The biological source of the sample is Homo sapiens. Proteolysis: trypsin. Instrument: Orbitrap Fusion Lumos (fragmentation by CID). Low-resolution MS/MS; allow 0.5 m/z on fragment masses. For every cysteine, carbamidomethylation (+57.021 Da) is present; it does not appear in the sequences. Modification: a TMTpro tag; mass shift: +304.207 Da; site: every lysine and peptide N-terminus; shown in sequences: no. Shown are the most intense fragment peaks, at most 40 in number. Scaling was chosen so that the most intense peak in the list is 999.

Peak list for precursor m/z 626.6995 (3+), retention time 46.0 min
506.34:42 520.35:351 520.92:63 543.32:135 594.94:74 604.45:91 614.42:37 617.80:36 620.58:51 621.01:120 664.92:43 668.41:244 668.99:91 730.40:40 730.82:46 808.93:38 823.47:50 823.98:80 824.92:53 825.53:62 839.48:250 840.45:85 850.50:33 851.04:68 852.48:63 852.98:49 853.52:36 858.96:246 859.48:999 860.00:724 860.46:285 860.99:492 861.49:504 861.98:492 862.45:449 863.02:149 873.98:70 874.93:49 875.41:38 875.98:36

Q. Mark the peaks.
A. {"543.32": "y5", "839.48": "y8 +PAQ", "664.92": "y10++ +GK", "730.40": "y11++ +M", "520.35": "b4++", "604.45": "b6++ +PA", "668.41": "b7++ +Q", "621.01": "prec-H2O+++", "840.45": "y8 M+1"}

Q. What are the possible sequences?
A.
#1 NMGKPAQPALSR, 0.99

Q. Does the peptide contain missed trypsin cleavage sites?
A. None.

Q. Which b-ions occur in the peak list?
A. b4, b6 and b7.

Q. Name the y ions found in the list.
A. y5, y8, y10 and y11.